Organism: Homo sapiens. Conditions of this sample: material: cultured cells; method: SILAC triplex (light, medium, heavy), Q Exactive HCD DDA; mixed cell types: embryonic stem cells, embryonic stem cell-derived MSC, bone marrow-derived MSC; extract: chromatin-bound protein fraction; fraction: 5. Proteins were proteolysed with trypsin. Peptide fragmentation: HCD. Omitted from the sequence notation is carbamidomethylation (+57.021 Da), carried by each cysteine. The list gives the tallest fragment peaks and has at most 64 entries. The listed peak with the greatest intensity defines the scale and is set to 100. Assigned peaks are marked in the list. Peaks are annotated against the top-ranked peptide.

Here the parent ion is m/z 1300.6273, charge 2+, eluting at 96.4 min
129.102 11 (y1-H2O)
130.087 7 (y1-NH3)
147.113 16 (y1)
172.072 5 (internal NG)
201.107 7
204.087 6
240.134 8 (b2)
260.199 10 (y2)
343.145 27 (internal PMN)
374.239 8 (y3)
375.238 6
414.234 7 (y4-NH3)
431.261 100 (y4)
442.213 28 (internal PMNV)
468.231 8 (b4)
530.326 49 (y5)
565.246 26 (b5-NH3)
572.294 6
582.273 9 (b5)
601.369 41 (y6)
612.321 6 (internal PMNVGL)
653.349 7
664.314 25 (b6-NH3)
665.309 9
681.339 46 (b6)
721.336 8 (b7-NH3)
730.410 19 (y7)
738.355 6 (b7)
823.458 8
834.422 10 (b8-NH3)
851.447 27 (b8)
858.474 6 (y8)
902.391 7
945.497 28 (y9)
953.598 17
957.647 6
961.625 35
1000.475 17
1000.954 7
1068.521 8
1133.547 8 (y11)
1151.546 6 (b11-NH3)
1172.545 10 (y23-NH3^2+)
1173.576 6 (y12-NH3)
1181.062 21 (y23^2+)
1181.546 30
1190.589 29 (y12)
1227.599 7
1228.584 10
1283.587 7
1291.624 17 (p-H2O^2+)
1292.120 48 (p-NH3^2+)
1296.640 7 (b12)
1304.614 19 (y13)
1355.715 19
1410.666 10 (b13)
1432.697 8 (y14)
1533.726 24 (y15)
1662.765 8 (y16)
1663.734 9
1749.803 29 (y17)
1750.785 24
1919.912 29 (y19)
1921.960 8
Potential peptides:
- (pyro)-QKPMNVGLSETQNGGMSQEAVGNIK: near certain
Molecular formula: C107H178N32O39S2
Theoretical neutral mass: 2599.2370 Da
Explained intensity: 76%
Bond coverage: 21 of 24
Source protein: ATP-dependent RNA helicase DDX18 (DDX18, Q9NVP1)
Protein positions: 58-82
Protein's organism: Homo sapiens
Measured neutral mass: 2599.240 Da
Stretches of unproven order: Q1-K2, P3-M4, G15-M16